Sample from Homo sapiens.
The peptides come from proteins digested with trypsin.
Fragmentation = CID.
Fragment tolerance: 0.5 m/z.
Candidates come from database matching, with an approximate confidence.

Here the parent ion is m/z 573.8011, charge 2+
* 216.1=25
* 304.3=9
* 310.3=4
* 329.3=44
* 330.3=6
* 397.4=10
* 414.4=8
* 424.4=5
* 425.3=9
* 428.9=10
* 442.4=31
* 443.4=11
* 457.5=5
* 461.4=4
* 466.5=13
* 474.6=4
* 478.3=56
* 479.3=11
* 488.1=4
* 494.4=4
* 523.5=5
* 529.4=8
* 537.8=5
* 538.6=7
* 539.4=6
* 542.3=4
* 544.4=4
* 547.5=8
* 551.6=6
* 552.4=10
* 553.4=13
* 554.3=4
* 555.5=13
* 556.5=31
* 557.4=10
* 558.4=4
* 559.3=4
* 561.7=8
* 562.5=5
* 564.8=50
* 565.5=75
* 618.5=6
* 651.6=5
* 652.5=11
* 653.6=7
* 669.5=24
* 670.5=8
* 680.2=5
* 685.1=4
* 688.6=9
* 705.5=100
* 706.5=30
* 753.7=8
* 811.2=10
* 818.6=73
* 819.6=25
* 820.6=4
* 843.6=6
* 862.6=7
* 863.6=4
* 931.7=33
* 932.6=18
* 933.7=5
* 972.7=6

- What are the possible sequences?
  TNLLQVC[Propionamide]ER, fairly confident

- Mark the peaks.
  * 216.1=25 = b2
* 304.3=9 = y2
* 310.3=4 = ?
* 329.3=44 = b3
* 330.3=6 = ?
* 397.4=10 = ?
* 414.4=8 = a4
* 424.4=5 = b4-H2O
* 425.3=9 = b4-NH3
* 428.9=10 = ?
* 442.4=31 = b4
* 443.4=11 = b4 M+1
* 457.5=5 = ?
* 461.4=4 = y3-NH3
* 466.5=13 = y7^2+
* 474.6=4 = ?
* 478.3=56 = y3
* 479.3=11 = y3 M+1
* 488.1=4 = ?
* 494.4=4 = ?
* 523.5=5 = y8^2+
* 529.4=8 = ?
* 537.8=5 = ?
* 538.6=7 = ?
* 539.4=6 = ?
* 542.3=4 = ?
* 544.4=4 = ?
* 547.5=8 = ?
* 551.6=6 = ?
* 552.4=10 = b5-H2O
* 553.4=13 = b5-NH3
* 554.3=4 = b5-NH3 M+1
* 555.5=13 = ?
* 556.5=31 = ?
* 557.4=10 = ?
* 558.4=4 = ?
* 559.3=4 = ?
* 561.7=8 = ?
* 562.5=5 = ?
* 564.8=50 = precursor-H2O^2+
* 565.5=75 = ?
* 618.5=6 = ?
* 651.6=5 = b6-H2O
* 652.5=11 = b6-NH3
* 653.6=7 = ?
* 669.5=24 = b6
* 670.5=8 = b6 M+1
* 680.2=5 = ?
* 685.1=4 = ?
* 688.6=9 = ?
* 705.5=100 = y5
* 706.5=30 = y5 M+1
* 753.7=8 = ?
* 811.2=10 = ?
* 818.6=73 = y6
* 819.6=25 = y6 M+1
* 820.6=4 = ?
* 843.6=6 = b7
* 862.6=7 = ?
* 863.6=4 = ?
* 931.7=33 = y7
* 932.6=18 = y7 M+1
* 933.7=5 = ?
* 972.7=6 = b8

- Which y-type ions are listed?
  y2, y3, y5, y6, y7 and y8.

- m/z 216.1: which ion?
  The signal at m/z 216.1 corresponds to b2, namely the first 2 residues (TN), charge 1+.

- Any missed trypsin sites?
  No missed cleavages.